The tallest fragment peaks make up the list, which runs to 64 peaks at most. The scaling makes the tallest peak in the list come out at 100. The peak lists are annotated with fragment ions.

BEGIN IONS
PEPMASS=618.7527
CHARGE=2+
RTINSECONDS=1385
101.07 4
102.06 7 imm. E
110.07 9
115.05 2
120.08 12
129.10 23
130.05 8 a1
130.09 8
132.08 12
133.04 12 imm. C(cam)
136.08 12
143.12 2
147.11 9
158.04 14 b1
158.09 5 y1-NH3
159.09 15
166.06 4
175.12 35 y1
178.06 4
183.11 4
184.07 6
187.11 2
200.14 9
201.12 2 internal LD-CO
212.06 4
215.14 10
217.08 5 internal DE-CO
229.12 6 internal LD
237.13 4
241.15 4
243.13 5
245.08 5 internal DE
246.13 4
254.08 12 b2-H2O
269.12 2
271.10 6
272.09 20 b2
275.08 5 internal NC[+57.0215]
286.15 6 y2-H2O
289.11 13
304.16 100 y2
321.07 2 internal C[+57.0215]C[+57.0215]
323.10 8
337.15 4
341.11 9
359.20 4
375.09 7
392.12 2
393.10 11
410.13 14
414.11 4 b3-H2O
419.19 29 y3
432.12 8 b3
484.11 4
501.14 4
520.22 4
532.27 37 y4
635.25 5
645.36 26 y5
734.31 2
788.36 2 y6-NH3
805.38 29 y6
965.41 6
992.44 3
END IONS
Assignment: [+42.0106]-DNC[+57.0215]C[+57.0215]ILDER
Confidence: 99%
PTMs: acetylation on the N-terminus, carbamidomethylation on C3 and carbamidomethylation on C4 | Chemical formula: C47H77N15O20S2 | Theoretical neutral mass: 1235.4911 Da | Precursor mass error: -0.2 ppm | Share of listed intensity explained: 58% | Cleavages seen: 8 of 8 | Protein: Fibrinogen gamma chain (FGG, P02679) | Species: Homo sapiens | Residues the ladder does not order: none

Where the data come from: Organism of origin: Homo sapiens. The peptides come from proteins digested with trypsin. Fragmentation: HCD.